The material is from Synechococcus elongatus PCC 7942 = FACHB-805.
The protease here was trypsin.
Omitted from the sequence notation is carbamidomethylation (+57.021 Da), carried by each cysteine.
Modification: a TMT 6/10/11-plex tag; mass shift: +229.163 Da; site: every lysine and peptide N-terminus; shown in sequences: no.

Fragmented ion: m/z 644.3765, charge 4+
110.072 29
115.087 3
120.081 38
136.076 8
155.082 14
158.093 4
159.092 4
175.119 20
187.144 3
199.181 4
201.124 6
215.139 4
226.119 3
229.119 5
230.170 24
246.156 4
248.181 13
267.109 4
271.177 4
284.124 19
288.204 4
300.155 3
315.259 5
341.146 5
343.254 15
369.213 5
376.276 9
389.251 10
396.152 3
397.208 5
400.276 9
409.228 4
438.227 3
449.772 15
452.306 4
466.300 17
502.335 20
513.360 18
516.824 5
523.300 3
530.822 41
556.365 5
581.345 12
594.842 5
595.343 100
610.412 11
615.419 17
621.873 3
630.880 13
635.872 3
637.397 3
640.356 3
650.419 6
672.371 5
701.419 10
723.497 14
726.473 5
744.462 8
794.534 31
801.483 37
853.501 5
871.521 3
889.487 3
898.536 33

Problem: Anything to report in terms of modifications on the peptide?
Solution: No, none to report.

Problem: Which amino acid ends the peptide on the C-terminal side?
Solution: It is arginine (R).

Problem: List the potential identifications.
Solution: LPGLIAHEEVIFGAPGEILTLR 98%

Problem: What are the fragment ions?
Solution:
imm. H: 110.072
imm. F: 120.081
int(PG): 155.082
y1-NH3: 158.093
y1: 175.119
int(LT-CO): 187.144
int(EV-CO): 201.124
int(LT): 215.139
int(GAP): 226.119
int(EV): 229.119
intact tag: 230.170
int(HE): 267.109
y2-NH3: 271.177
int(PGE): 284.124
y2: 288.204
int(GEI): 300.155
a1: 315.259
b1: 343.254
y3: 389.251
int(HEE): 396.152
int(PGEI): 397.208
y8 2+: 449.772
b7 2+: 466.300
y4: 502.335
b8 2+: 530.822
b9 2+: 595.343
b4: 610.412
y5: 615.419
b10-H2O 2+: 635.872
b11 2+: 701.419
b5: 723.497
y6: 744.462
b6: 794.534
y7: 801.483
y8: 898.536

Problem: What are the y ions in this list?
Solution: y1, y2, y3, y4, y5, y6, y7 and y8.

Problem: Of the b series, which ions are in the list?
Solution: b1, b4, b5, b6, b7, b8, b9 and b11.